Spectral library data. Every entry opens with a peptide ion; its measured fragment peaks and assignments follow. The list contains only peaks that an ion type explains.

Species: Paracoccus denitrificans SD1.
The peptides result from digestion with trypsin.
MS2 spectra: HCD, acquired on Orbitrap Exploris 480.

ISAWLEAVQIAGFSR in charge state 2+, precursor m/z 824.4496
[120.081, 33] Imm-F
[159.092, 83] Imm-W
[175.119, 19] y1+
[183.113, 15] b2-H2O+
[201.123, 13] b2+
[254.150, 28] b3-H2O+
[345.156, 24] int SAW
[430.243, 14] y8-H2O++
[458.241, 30] b4+
[466.241, 26] y4+
[537.280, 25] y5+
[778.419, 53] y7+
[877.489, 52] y8+
[948.523, 73] y9+
[1077.570, 100] y10+
[1190.654, 78] y11+
[1376.734, 19] y12+
Confidence: confident

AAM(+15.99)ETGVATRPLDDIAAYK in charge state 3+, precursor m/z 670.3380
[143.081, 21] b2+
[147.113, 22] y1+
[219.079, 10] int AM(+15.99)
[226.118, 8] b3-CH4SO+
[249.090, 10] int M(+15.99)E-CO
[259.074, 11] int M(+15.99)E-H2O
[277.085, 28] int M(+15.99)E
[290.117, 24] b3+
[310.176, 39] y2+
[348.121, 7] int AM(+15.99)E
[355.162, 5] b4-CH4SO+
[378.132, 8] int M(+15.99)ET
[381.213, 17] y3+
[391.164, 5] a4+
[419.157, 5] b4+
[452.250, 10] y4+
[565.334, 18] y5+
[622.982, 13] y17+++
[631.841, 12] y11++
[649.006, 22] precursor-CH4SO+++
[667.359, 47] y12++
[680.361, 10] y6+
[716.892, 16] y13++
[745.403, 93] y14++
[786.919, 14] y15-H2O++
[795.927, 97] y15++
[851.443, 18] y16-H2O++
[860.449, 100] y16++
[901.964, 20] y17-CH4SO++
[933.964, 23] y17++
[1005.521, 13] y9+
Confidence: confident

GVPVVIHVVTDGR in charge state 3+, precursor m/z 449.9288
[110.072, 25] Imm-H
[129.102, 100] a2+
[157.097, 18] b2+
[158.092, 2] y1-NH3+
[169.133, 45] int VP-CO
[171.149, 6] int VV-CO
[175.119, 7] y1+
[197.129, 39] int VP
[199.144, 7] int VV
[209.139, 4] int HV-CO
[232.140, 48] y2+
[237.134, 5] int HV
[251.150, 6] int IH
[296.197, 32] int VPV
[347.167, 1] y3+
[350.218, 13] int VIH
[392.208, 44] y7++
[397.900, 45] y11+++
[409.281, 10] int PVVI
[448.214, 30] y4+
[498.285, 23] y9++
[546.340, 24] int PVVIH
[547.281, 48] y5+
[547.819, 26] y10++
[596.344, 19] y11++
[645.406, 6] int PVVIHV
[646.349, 37] y6+
[783.410, 30] y7+
[896.496, 14] y8+
[995.559, 9] y9+
Confidence: confident

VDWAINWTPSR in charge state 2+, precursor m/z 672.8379
[159.092, 100] Imm-W
[175.119, 40] y1+
[187.108, 21] a2+
[215.103, 12] b2+
[342.177, 9] y3-NH3+
[359.203, 42] y3+
[373.150, 19] int DWA
[401.183, 27] b3+
[472.218, 30] b4+
[646.331, 32] y5+
[760.373, 89] y6+
[873.458, 65] y7+
[944.495, 46] y8+
[1130.570, 11] y9+
Confidence: confident

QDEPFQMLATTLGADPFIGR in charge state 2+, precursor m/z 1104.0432
[175.119, 2] y1+
[217.134, 6] int PF-CO
[226.082, 2] b2-H2O+
[227.067, 2] b2-NH3+
[227.104, 5] int EP
[232.140, 12] y2+
[244.092, 9] b2+
[245.129, 2] int PF
[276.134, 2] int FQ
[345.226, 3] y3+
[355.123, 5] b3-H2O+
[356.109, 2] b3-NH3+
[373.135, 11] b3+
[373.187, 27] int PFQ
[453.163, 6] b4-NH3+
[504.226, 10] int PFQM
[589.346, 100] y5+
[599.253, 2] b5-H2O+
[600.235, 7] b5-NH3+
[617.254, 5] b5+
[688.345, 2] int PFQMLA
[704.371, 6] y6+
[728.290, 10] b6-NH3+
[745.317, 5] b6+
[775.409, 5] y7+
[832.431, 29] y8+
[858.350, 2] b7-H2O+
[859.324, 11] b7-NH3+
[876.356, 4] b7+
[945.519, 11] y9+
[972.419, 2] b8-NH3+
[989.444, 2] b8+
[1043.461, 2] b9-NH3+
[1046.565, 18] y10+
[1060.491, 5] b9+
[1095.032, 9] precursor-H2O++
[1095.544, 16] precursor-NH3++
[1147.609, 29] y11+
[1218.653, 38] y12+
[1331.729, 26] y13+
[1462.774, 19] y14+
[1590.810, 8] y15+
[1600.730, 2] b15-H2O+
[1834.948, 12] y17+
Confidence: confident

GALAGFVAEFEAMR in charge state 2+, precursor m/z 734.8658
[102.055, 5] Imm-E
[120.081, 28] Imm-F
[157.133, 7] int AL-CO
[173.092, 7] int AE-CO
[175.119, 25] y1+
[185.128, 8] int AL
[201.087, 11] int AE
[242.150, 73] b3+
[276.135, 11] int AGF
[285.191, 8] a4+
[306.159, 6] y2+
[313.187, 10] b4+
[342.212, 9] a5+
[370.208, 6] b5+
[375.203, 5] int AGFV
[377.198, 14] y3+
[489.281, 16] a6+
[506.240, 8] y4+
[517.273, 11] b6+
[653.307, 22] y5+
[706.358, 5] y13++
[782.348, 31] y6+
[853.387, 99] y7+
[952.454, 69] y8+
[1099.525, 33] y9+
[1156.546, 100] y10+
[1227.582, 41] y11+
Confidence: confident